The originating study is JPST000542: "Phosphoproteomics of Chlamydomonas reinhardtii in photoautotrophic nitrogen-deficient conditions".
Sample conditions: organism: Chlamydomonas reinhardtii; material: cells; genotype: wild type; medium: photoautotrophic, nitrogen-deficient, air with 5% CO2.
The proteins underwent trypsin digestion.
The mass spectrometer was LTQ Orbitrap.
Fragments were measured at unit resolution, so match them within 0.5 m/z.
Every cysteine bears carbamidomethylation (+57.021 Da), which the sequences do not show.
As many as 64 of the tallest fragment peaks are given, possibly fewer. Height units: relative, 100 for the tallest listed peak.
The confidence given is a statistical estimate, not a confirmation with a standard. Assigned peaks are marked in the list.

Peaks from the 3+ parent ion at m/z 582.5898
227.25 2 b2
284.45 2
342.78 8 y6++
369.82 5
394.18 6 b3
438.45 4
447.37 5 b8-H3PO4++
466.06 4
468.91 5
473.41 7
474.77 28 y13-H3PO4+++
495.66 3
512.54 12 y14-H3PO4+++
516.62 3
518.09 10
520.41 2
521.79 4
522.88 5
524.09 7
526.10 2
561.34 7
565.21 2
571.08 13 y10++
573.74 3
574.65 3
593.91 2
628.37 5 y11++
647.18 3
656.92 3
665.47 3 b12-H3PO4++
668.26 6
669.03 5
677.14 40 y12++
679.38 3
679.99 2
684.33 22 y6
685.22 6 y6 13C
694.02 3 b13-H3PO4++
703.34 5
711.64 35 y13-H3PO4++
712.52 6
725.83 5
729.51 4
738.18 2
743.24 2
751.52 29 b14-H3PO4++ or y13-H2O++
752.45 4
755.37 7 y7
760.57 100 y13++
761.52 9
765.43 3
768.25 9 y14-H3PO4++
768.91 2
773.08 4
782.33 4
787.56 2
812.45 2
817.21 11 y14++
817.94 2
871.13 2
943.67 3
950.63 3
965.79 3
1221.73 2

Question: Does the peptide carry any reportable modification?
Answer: Yes, this peptide has phosphorylation on S3 and oxidation on M12.

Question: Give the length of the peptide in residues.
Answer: A total of 15 residues.

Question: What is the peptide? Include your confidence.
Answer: IIS(+79.97)PDRNDAFAM(+15.99)GDK
Conf.: 99%